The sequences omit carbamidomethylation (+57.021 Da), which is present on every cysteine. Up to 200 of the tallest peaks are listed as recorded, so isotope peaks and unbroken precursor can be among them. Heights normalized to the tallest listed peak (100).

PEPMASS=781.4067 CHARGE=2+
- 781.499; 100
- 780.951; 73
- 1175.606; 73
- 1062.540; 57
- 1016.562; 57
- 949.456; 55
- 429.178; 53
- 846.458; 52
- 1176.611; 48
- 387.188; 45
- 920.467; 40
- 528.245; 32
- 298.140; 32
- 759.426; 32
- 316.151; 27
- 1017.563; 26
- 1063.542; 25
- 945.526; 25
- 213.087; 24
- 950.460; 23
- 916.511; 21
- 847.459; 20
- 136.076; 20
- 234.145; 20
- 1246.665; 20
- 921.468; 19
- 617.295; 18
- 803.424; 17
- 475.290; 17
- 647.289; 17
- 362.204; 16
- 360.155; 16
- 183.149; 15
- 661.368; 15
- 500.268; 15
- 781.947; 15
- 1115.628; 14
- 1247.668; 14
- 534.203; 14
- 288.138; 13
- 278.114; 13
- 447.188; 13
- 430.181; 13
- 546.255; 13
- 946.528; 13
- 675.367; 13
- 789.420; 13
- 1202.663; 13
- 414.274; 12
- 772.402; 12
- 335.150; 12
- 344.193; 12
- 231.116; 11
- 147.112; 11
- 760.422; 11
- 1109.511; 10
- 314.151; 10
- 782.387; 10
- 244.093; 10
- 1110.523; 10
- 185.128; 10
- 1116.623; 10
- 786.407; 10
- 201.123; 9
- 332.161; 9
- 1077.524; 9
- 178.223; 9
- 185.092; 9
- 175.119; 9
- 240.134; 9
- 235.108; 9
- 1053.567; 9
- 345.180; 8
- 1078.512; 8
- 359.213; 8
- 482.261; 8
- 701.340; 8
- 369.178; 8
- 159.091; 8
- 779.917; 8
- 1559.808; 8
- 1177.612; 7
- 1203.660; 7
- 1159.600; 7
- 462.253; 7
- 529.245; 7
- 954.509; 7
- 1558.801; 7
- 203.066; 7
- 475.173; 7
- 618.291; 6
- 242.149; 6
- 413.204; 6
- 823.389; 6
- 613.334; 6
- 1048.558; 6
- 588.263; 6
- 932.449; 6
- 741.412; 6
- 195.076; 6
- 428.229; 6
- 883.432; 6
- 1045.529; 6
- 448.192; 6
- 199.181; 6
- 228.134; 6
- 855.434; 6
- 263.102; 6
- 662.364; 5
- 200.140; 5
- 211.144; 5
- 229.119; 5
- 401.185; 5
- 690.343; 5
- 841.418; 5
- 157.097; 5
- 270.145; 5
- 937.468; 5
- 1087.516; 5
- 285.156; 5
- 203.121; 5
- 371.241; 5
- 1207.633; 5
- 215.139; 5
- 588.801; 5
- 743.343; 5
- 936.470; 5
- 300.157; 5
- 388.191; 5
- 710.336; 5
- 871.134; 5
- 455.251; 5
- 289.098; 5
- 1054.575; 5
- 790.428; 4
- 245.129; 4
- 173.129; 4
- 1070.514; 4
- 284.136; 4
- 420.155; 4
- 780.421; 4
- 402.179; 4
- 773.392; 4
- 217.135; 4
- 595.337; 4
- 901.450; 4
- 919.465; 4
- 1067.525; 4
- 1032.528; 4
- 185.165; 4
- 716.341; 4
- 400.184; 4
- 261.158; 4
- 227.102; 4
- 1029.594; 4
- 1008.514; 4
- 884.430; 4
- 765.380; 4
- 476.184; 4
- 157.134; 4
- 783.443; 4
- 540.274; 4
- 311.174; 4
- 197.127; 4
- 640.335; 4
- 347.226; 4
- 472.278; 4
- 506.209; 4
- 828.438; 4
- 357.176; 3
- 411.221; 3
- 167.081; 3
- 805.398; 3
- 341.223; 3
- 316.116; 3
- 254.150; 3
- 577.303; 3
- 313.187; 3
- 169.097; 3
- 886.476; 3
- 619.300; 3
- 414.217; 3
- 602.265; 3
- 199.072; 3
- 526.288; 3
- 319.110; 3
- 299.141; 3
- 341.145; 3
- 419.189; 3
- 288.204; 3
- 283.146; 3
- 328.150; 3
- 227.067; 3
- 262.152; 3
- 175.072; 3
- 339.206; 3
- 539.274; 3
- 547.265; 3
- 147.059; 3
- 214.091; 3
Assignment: DSLALLCQWIQSK - 99%
Mods: only the fixed ones
Elemental formula: C69H112N18O21S
Intensity explained: 25%
Bonds covered: 11 of 12
Species: Homo sapiens
Measured neutral mass: 1560.799 Da
Residues the ladder does not order: D1-S2
Fragment assignments: 1062.540: y8, 949.456: y7, 387.188: b4, 298.140: b3-H2O, 316.151: b3, 1063.542: y8 M+1, 950.460: y7 M+1, 234.145: y2, 1246.665: y10, 475.290: y4, 362.204: y3, 661.368: y5, 500.268: b5, 1247.668: y10 M+1, 789.420: y6, 772.402: parent-H2O(2+), 344.193: y3-H2O, 147.112: y1, 345.180: y3-NH3, 482.261: b5-H2O, 369.178: b4-H2O, 159.091: immonium W, 203.066: b2, 475.173: internal CQW, 588.263: internal LCQW, 428.229: internal QWI, 883.432: b8-H2O, 1087.516: b9, 388.191: b4 M+1, 790.428: y6 M+1, 402.179: internal LCQ, 773.392: b7, 595.337: b6-H2O, 901.450: b8, 884.430: b8-H2O M+1, 472.278: a5, 299.141: b3-H2O M+1, 175.072: a2

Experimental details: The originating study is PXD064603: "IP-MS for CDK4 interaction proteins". The sample under study is from Homo sapiens. Flag immunoprecipitation-mass spectrometry was used to find proteins that interact with CDK4, seeking deubiquitinases that control CDK4 stability. HEK-293T cells were transfected with Flag-tagged CDK4 or an empty Flag vector and the anti-Flag pull-downs were compared. Experimental condition: strain: HEK-293T; material: cells; genotype: Flag empty vector; treatment: anti-Flag immunoprecipitation; time: 48 h after transfection; extract: Flag M2-agarose pull-down, SDS-PAGE. The enzyme used for digestion was trypsin. Spectra were recorded on Orbitrap Fusion Lumos using HCD fragmentation.